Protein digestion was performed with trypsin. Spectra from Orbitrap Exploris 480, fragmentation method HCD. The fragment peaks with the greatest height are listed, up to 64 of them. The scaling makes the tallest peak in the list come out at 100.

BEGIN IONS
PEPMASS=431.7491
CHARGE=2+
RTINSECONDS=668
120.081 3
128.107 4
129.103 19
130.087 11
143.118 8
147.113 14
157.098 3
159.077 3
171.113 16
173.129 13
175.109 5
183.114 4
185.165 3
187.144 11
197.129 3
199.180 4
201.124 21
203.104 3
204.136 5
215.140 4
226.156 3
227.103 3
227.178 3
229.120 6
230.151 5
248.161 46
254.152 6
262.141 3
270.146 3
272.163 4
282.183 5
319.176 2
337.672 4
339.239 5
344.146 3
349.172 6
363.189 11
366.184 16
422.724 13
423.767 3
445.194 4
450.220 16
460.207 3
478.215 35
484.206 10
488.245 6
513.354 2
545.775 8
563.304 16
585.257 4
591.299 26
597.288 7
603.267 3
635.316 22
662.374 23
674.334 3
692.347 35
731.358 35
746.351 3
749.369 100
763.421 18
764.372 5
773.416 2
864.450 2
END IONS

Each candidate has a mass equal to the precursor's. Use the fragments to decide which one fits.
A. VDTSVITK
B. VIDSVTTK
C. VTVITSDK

The peptide is VTVITSDK (C). Matching b and y ions: 3 for A, 3 for B and 8 for C.

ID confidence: near certain, 99%
Marked peaks: {"y(1)-H2O": 129.10, "y(1)-NH3": 130.09, "y(1)": 147.11, "a(2)": 173.13, "b(2)-H2O": 183.11, "b(2)": 201.12, "y(2)": 262.14, "b(3)-H2O": 282.18, "y(3)": 349.17, "y(4)": 450.22, "y(5)": 563.30, "y(6)": 662.37, "y(7)": 763.42}